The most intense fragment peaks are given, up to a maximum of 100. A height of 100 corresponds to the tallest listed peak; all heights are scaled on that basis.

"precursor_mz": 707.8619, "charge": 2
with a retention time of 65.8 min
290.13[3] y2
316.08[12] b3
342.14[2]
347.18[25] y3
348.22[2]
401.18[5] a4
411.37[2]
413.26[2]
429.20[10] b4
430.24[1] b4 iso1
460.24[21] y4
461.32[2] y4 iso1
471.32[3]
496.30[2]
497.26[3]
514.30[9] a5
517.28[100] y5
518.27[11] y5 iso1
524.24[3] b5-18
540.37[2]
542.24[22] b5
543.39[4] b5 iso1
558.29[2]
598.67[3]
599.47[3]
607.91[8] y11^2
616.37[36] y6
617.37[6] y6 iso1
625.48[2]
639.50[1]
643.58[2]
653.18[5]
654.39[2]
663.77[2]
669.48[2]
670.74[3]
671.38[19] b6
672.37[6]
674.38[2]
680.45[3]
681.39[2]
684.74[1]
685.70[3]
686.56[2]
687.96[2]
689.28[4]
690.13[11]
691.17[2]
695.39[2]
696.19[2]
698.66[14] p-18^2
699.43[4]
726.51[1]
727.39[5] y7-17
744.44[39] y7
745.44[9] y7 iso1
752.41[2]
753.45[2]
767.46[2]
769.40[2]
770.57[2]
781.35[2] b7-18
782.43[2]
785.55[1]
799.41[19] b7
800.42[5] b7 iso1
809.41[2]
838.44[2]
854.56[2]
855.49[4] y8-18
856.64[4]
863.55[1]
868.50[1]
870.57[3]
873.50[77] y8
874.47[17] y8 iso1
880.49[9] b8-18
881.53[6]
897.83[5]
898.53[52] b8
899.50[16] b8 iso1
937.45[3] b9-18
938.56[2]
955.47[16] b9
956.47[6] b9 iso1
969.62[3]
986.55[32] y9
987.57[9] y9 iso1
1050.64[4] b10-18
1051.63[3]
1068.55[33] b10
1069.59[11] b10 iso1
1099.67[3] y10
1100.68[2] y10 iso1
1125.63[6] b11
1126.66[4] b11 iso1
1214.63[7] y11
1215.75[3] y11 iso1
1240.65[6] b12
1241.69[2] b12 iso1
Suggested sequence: AEDLLEQVGLGDR
P(correct): 99%
PTMs: none | Formula: C59H99N17O23 | Monoisotopic mass: 1413.7100 Da | Intensity explained: 84% | Bonds covered: 11 of 12 | Protein match: ABC transporter ATP-binding protein (FQA18_08120, A0A558GBL3) | Species: Haloferax volcanii | Observed mass: 1413.709 Da

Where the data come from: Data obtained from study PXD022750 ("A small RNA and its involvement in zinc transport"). The material is from Haloferax volcanii. Sample details: strain: H66; genotype: wild type; material: cells; extract: cytosolic fraction; medium: Hv-Ca medium with uracil; time: exponential phase (OD650 0.6-0.74). Enzymatic digestion was performed using trypsin. Fragmentation was carried out by CID, with LTQ Orbitrap Velos as the instrument. MS2 resolution: low (0.5 m/z tolerance).